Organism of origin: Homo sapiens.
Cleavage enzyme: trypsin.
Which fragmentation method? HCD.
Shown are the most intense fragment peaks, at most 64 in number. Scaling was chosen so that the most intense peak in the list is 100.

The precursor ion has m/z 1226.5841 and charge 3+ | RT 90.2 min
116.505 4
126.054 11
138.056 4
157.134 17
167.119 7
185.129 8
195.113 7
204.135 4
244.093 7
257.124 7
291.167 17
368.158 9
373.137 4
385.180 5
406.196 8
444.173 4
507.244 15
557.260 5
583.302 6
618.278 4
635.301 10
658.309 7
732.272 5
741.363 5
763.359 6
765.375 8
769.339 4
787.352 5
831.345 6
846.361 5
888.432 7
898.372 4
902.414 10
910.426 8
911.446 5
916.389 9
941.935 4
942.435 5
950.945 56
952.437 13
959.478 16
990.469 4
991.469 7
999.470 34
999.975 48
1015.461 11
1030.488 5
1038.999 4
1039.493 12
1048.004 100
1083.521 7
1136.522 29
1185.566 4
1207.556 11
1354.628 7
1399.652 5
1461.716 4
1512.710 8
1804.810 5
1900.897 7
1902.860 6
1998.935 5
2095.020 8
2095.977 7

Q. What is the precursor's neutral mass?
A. The calculation (m/z − 1.00728) × 3 returns 3676.730 Da.

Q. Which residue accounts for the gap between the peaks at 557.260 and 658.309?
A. Spacing 101.049 -> threonine (T), residue mass 101.048.

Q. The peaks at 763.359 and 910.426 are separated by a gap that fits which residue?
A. Measured gap 147.067 versus residue mass 147.068: a match to phenylalanine (F).

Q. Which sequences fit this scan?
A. {"AIDQETEEVQQQLAPPPPGHSAFAPEFQQTDSGK": "99%"}

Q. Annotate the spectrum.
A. y2 (204.135) | y3 (291.167) | y4 (406.196) | y5 (507.244) | y6 (635.301) | y7 (763.359) | y8 (910.426) | y10 (1136.522) | y11 (1207.556) | y12 (1354.628) | y17++ (902.414) | y18 (1900.897) | y18++ (950.945) | y19++ (999.470) | y20 (2095.020) | y20++ (1048.004) | b2 (185.129) | b5 (557.260) | b6 (658.309) | b7 (787.352) | b8 (916.389) | b9 (1015.461) | b12 (1399.652) | b13 (1512.710) | b20++ (1083.521) | y6-NH3 (618.278) | y18-H2O++ (941.935) | y18-NH3++ (942.435) | y19-H2O++ (990.469) | y20-H2O++ (1038.999) | y20-NH3++ (1039.493) | b2-H2O (167.119) | b7-H2O (769.339) | b8-H2O (898.372) | a2 (157.134) | internal-PP (195.113) | internal-DQ (244.093) | internal-QQ (257.124) | internal-DQE (373.137) | internal-PPPPGH (583.302) | y19++ isotope (999.975)

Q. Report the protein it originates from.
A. Apolipoprotein A-V (APOA5, Q6Q788), residues 302 to 335.

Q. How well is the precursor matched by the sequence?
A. Calc. m/z 1226.5833, error +0.6 ppm.